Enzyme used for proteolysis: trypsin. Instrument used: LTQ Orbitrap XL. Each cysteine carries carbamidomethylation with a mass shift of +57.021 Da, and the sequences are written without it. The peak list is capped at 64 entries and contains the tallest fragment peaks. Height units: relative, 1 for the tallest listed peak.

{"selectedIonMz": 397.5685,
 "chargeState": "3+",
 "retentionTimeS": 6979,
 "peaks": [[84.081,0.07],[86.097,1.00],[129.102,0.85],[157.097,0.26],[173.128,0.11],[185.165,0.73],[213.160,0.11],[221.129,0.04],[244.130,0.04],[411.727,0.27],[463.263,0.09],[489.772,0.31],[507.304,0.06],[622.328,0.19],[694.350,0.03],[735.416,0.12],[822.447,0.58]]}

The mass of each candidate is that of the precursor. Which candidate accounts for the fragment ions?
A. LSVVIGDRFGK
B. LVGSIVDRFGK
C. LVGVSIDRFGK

Answer: C (LVGVSIDRFGK). Matching b and y ions: 2 for A, 4 for B and 7 for C.

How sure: 99%
Fragment annotation:
  507.304 y4
  622.328 y5
  735.416 y6
  822.447 y7
  411.727 y7++
  489.772 y9++
  213.160 b2
  129.102 y1-H2O
  185.165 a2
  157.097 VG internal
  244.130 GVS internal
  84.081 immonium K-NH3
  86.097 immonium L/I